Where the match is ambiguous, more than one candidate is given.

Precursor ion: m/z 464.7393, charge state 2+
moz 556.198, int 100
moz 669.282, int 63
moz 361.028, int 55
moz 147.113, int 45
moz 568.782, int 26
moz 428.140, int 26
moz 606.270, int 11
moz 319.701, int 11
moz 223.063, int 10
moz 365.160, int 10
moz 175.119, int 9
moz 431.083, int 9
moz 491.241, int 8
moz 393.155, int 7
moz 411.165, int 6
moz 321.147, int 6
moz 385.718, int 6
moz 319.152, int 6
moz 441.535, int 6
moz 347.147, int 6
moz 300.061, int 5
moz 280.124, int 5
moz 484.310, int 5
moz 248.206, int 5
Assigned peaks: y1 147.113 | y5++ 319.701 | b3 428.140 | b4 556.198 | b5 669.282 | y4-NH3 484.310
Rank 1: C[Pyro-carbamidomethyl]FHQLIK
ID confidence: 0.75
Alternative assignments: anything else 0.25
Precursor neutral mass: 927.464 Da

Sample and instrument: The sample material stems from Caenorhabditis elegans. Sample conditions: material: whole worm lysate, RNA bait pulldown; time: gravid adult; medium: NGM plates with E. coli HB101. Protease used: trypsin. The measurements were made on Q Exactive. Fragments with a clear isotope pattern were recalculated as singly charged ions.